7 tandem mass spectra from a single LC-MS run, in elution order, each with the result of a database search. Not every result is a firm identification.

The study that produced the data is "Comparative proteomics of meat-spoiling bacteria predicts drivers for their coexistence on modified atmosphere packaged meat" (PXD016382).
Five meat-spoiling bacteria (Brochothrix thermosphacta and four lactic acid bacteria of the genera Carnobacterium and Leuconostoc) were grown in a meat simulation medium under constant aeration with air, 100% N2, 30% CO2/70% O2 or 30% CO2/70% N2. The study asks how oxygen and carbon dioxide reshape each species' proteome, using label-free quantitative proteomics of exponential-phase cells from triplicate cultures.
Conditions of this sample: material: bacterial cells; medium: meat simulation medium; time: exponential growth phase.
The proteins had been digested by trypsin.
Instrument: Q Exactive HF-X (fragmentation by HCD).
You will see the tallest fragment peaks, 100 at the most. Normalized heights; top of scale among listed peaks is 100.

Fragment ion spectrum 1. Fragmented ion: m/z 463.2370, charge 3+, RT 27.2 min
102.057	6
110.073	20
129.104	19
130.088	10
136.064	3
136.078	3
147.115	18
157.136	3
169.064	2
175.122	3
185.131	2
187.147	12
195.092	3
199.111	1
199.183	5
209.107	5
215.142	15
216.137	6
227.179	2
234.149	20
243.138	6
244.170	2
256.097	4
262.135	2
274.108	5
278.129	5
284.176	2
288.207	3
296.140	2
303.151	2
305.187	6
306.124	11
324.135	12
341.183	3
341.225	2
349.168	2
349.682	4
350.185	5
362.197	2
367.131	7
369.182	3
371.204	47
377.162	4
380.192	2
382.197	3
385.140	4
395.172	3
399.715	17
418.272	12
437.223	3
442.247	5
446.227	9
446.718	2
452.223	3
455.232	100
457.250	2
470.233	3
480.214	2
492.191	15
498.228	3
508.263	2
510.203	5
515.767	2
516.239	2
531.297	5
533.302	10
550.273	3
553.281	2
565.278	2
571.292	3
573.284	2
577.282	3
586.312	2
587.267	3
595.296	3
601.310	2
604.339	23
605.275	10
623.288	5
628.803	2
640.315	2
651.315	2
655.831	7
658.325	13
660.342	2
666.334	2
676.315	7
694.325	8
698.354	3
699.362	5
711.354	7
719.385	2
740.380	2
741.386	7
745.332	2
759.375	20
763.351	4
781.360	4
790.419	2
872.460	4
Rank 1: IEN(+0.98)GTITSETGHK
ID confidence: 0.98
Calculated mass: 1386.6627 Da | Protein match: ABC transporter ATP-binding protein (BTBSAS_10224, A0A1D2KCC4) | Position in protein: 214-226 | Observed mass: 1386.689 Da
Assigned peaks: y1 at 147.12 | y2 at 284.18 | y4 at 442.25 | y5 at 571.29 | y6 at 658.33 | y7 at 759.38 | y7^2 at 380.19 | y8 at 872.46 | y10^2 at 515.77 | y11^2 at 573.28 | b2 at 243.14 | b5 at 516.24 | y1-H2O at 129.10 | y1-NH3 at 130.09 | y5-H2O at 553.28 | y6-H2O at 640.32 | y12-H2O^2 at 628.80 | b5-H2O at 498.23 | a2 at 215.14 | immonium E at 102.06 | immonium H at 110.07

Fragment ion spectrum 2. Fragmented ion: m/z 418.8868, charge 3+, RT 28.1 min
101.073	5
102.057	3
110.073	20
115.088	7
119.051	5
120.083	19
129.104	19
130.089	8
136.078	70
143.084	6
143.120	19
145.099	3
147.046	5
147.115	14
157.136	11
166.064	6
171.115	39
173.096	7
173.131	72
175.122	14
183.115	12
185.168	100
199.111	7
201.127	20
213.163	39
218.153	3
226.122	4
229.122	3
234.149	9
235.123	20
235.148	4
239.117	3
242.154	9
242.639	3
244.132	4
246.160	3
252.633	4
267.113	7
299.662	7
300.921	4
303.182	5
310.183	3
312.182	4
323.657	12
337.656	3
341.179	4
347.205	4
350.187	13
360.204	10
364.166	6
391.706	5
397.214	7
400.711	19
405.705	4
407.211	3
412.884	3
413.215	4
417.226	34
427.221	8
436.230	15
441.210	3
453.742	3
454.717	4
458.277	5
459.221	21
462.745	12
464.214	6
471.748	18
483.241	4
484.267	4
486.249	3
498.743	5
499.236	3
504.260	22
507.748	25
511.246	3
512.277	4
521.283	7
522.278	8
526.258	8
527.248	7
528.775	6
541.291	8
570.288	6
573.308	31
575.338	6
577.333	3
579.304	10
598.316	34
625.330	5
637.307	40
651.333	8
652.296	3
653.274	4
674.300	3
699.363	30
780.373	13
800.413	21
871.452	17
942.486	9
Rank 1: PTDLNHTEISK
ID confidence: 0.55
Could also be: something unlisted, 0.45
Observed mass: 1253.639 Da
Assigned peaks: y1 at 147.12 | y2 at 234.15 | y5 at 577.33 | y9^2 at 528.78 | y10^2 at 579.30 | b2 at 199.11 | b4 at 427.22 | b8^2 at 454.72 | y1-H2O at 129.10 | y1-NH3 at 130.09 | a2 at 171.12 | parent-H2O^3 at 412.88 | parent-NH3^3 at 413.22 | immonium E at 102.06 | immonium H at 110.07

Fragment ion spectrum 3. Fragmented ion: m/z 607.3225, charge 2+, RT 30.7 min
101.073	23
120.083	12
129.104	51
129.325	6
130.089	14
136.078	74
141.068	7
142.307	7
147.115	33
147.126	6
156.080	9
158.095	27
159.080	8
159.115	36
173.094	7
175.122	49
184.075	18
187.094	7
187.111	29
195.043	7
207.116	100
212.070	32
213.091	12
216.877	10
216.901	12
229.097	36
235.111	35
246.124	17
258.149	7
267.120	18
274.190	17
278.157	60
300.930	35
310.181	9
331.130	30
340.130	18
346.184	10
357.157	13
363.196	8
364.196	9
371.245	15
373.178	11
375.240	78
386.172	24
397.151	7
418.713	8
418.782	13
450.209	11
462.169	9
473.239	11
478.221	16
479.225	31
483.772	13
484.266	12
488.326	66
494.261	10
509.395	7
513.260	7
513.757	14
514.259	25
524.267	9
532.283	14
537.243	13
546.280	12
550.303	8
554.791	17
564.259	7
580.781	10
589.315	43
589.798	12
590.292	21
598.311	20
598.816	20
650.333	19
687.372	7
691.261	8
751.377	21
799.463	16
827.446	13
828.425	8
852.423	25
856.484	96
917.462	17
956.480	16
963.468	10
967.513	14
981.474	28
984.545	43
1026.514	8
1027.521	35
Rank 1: SVAENN(+0.98)VQPVR
ID confidence: 0.50
Could also be: SVAEN(+0.98)NVQPVR, 0.35; SVAENNVQ(+0.98)PVR, 0.10
Observed mass: 1212.630 Da
Assigned peaks, assuming the first: y1 at 175.12 | y2 at 274.19 | y3 at 371.25 | y7 at 827.45 | y8 at 956.48 | y9 at 1027.52 | y9^2 at 514.26 | b2 at 187.11 | b3 at 258.15 | y1-NH3 at 158.10 | y10-H2O^2 at 554.79 | a2 at 159.12 | parent-H2O^2 at 598.31 | parent-NH3^2 at 598.82 | immonium Q at 101.07

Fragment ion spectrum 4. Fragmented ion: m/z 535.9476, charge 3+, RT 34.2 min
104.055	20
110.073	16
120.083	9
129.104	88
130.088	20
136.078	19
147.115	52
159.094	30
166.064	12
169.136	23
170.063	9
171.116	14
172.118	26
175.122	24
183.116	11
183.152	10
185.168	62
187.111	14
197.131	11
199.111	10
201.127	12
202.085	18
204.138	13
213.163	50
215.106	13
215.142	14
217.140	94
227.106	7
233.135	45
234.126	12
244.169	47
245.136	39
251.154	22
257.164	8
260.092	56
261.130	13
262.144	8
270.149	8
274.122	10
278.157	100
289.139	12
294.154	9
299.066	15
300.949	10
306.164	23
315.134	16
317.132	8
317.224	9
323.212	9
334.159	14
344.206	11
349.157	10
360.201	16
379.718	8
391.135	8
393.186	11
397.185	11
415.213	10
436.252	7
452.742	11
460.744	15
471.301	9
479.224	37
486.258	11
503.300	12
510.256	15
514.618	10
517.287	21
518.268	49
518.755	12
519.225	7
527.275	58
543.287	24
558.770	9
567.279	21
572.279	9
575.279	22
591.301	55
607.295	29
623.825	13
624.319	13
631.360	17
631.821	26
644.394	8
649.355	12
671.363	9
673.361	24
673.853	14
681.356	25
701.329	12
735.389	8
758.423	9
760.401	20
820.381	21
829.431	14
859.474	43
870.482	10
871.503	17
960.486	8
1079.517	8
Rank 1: MIVLNN(+0.98)GQKPM(+15.99)STR
ID confidence: 0.65
Could also be: M(+15.99)IVLNN(+0.98)GQKPMSTR, 0.10; something unlisted, 0.25
Observed mass: 1604.821 Da
Assigned peaks, assuming the first: y1 at 175.12 | y5 at 607.30 | y6 at 735.39 | y8^2 at 460.74 | y10^2 at 575.28 | y11^2 at 631.82 | y12^2 at 681.36 | b2 at 245.14 | b3 at 344.21 | y12-CH4SO^2 at 649.36 | a2 at 217.14 | parent-CH4SO^3 at 514.62 | immonium M at 104.06

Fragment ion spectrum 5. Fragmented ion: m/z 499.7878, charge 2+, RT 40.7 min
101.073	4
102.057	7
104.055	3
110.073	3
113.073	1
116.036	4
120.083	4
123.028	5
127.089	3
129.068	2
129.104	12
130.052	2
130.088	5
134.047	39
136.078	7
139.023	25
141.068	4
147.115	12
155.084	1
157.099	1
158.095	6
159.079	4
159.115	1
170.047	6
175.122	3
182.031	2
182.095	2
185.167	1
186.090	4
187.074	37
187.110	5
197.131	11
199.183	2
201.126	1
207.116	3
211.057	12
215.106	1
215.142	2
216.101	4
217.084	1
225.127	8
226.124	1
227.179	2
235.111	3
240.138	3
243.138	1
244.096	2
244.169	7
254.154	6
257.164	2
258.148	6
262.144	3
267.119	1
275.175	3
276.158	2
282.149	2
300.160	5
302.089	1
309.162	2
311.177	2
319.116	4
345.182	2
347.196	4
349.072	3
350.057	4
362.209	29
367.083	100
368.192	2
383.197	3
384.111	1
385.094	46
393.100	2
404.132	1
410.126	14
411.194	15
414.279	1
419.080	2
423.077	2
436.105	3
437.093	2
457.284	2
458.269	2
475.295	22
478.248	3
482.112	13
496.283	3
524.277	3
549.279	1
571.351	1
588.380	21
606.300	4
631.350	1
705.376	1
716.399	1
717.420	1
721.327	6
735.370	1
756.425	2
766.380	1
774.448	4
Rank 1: E(-18.01)LGEIISQK
ID confidence: 0.70
Could also be: ELGE(-18.01)IISQK, 0.15; something unlisted, 0.15
Protein match: Ribosome-binding factor A (rbfA, A0A1D2K5S2) | Position in protein: 16-24 | Observed mass: 997.561 Da
Assigned peaks, assuming the first: y1 at 147.12 | y2 at 275.18 | y3 at 362.21 | y4 at 475.30 | y5 at 588.38 | y6 at 717.42 | y7 at 774.45 | b2 at 225.13 | b3 at 282.15 | b4 at 411.19 | b5 at 524.28 | y1-H2O at 129.10 | y1-NH3 at 130.09 | y2-H2O at 257.16 | y2-NH3 at 258.15 | y3-NH3 at 345.18 | y4-H2O at 457.28 | y4-NH3 at 458.27 | y5-NH3 at 571.35 | b2-H2O at 207.12 | a2 at 197.13 | a3 at 254.15 | a4 at 383.20 | a5 at 496.28 | LGE internal at 300.16 | immonium Q at 101.07 | immonium E at 102.06

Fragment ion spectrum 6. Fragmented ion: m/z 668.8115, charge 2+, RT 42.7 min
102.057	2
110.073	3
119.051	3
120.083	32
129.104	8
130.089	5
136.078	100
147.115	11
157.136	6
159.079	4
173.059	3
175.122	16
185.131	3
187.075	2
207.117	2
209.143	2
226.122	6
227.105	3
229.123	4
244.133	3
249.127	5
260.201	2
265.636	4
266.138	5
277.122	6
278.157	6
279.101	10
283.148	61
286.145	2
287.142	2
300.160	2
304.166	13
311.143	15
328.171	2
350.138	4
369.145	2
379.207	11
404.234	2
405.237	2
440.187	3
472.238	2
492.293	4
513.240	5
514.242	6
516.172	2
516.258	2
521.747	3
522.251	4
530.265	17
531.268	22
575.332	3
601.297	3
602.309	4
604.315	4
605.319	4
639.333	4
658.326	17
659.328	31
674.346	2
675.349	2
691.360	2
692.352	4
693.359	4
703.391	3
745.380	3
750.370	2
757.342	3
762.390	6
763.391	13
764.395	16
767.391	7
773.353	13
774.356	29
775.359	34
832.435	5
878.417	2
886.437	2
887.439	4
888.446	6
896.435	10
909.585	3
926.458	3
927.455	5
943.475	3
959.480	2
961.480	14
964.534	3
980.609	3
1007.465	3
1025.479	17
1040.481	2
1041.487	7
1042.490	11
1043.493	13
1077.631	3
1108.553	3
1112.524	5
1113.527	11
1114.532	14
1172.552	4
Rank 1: YFEEQM(+15.99)ITMK as its M+1 isotope
ID confidence: 0.99
Calculated mass: 1334.5887 Da | Protein match: Anaerobic ribonucleoside-triphosphate reductase (nrdD, A0A291BWD3) | Position in protein: 342-351 | Observed mass: 1335.608 Da (M+1 peak)
Assigned peaks: y1 at 147.12 | y2 at 278.16 | y3 at 379.21 | y4 at 492.29 | y5 at 639.33 | y6 at 767.39 | y7 at 896.44 | y8 at 1025.48 | y8^2 at 513.24 | y9 at 1172.55 | b2 at 311.14 | b3 at 440.19 | y1-H2O at 129.10 | y1-NH3 at 130.09 | y5-CH4SO at 575.33 | y6-CH4SO at 703.39 | y6-NH3 at 750.37 | y7-CH4SO at 832.44 | y7-H2O at 878.42 | y8-CH4SO at 961.48 | y8-H2O at 1007.47 | y9-CH4SO at 1108.55 | a2 at 283.15 | immonium E at 102.06 | immonium F at 120.08 | immonium Y at 136.08

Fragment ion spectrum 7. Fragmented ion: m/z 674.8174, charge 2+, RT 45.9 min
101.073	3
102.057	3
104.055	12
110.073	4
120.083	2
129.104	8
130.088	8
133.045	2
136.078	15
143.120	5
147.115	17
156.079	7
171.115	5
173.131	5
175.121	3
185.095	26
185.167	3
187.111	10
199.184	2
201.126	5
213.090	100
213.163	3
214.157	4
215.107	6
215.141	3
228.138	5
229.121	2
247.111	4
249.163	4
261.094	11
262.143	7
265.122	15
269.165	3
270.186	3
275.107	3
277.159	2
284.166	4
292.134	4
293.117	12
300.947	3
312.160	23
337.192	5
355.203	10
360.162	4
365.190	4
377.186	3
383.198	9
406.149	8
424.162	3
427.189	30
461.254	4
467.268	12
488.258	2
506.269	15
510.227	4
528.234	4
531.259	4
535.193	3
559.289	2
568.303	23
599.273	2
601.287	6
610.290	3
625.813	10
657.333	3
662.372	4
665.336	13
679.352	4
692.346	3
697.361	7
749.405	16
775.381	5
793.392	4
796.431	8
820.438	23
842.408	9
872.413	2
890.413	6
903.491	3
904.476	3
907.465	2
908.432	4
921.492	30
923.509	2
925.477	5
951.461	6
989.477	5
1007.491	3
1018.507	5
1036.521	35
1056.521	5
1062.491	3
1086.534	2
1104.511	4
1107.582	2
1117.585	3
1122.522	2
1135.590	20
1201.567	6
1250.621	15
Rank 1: EYMEVETPTLH
ID confidence: 0.99
Calculated mass: 1347.6017 Da | Protein match: Lysine--tRNA ligase (lysS, A0A291BXU3) | Position in protein: 204-214 | Observed mass: 1347.620 Da
Assigned peaks: y1 at 156.08 | y2 at 269.17 | y4 at 467.27 | y6 at 697.36 | y7 at 796.43 | y8 at 925.48 | y9 at 1056.52 | y10^2 at 610.29 | b2 at 293.12 | b3 at 424.16 | y6-H2O at 679.35 | y8-H2O at 907.47 | y10-H2O at 1201.57 | y10-H2O^2 at 601.29 | b2-H2O at 275.11 | b3-H2O at 406.15 | b4-H2O at 535.19 | a1 at 102.06 | a2 at 265.12 | MEV internal at 360.16 | immonium M at 104.06 | immonium H at 110.07 | immonium Y at 136.08